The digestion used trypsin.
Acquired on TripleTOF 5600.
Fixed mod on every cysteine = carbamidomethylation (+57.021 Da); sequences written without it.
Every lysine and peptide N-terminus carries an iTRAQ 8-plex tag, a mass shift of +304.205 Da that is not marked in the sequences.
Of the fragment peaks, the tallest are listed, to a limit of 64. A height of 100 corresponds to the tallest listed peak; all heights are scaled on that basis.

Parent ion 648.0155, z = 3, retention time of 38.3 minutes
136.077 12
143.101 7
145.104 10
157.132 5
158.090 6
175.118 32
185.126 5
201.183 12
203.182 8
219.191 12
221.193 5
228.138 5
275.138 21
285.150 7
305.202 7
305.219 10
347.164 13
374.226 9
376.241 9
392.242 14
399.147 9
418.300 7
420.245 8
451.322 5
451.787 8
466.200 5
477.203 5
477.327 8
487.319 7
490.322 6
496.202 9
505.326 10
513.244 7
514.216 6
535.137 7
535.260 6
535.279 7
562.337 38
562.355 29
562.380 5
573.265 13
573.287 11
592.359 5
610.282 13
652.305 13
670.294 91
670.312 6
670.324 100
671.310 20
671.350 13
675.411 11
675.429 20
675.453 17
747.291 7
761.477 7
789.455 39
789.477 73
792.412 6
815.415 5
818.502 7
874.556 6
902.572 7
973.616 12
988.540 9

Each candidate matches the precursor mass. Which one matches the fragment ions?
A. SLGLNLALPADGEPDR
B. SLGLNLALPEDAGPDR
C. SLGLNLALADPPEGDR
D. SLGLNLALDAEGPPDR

C, peptide SLGLNLALADPPEGDR.

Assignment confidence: secure, 99%
Assignments: 158.090 -> y1-NH3; 175.118 -> y1; 347.164 -> y3; 392.242 -> b1; 399.147 -> int(PEGD); 477.327 -> a2; 487.319 -> b2-H2O; 496.202 -> int(PPEGD); 505.326 -> b2; 562.355 -> b3; 573.265 -> y5; 652.305 -> y6-H2O; 670.312 -> y6; 675.429 -> b4; 761.477 -> a5; 789.477 -> b5; 902.572 -> b6; 973.616 -> b7